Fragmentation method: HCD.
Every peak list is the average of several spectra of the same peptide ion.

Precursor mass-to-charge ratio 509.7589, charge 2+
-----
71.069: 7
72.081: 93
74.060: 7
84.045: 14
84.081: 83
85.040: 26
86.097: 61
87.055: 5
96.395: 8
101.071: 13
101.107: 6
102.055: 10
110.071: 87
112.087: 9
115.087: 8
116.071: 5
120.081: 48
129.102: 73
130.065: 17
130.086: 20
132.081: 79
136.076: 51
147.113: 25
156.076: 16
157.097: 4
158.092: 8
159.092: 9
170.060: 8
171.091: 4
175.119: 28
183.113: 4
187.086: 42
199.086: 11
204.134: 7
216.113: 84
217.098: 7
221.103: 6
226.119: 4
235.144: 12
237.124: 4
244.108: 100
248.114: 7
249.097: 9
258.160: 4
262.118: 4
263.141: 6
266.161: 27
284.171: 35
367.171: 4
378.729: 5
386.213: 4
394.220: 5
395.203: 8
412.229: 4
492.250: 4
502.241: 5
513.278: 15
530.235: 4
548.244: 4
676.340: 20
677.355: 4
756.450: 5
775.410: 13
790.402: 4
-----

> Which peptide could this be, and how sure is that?
GWVYTQHK
Estimated confidence: very high

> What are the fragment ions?
  147.113 y1
  284.171 y2
  412.229 y3
  513.278 y4
  676.340 y5
  775.410 y6
  244.108 b2
  129.102 y1-H2O
  130.086 y1-NH3
  266.161 y2-H2O
  394.220 y3-H2O
  395.203 y3-NH3
  216.113 a2
  235.144 int. VY-CO
  263.141 int. VY
  367.171 int. TQH
  492.250 int. VYTQ
  530.235 int. YTQH
  72.081 imm. V
  74.060 imm. T
  84.045 imm. Q-NH3
  84.081 imm. K-NH3
  101.071 imm. Q
  101.107 imm. K
  110.071 imm. H
  136.076 imm. Y
  159.092 imm. W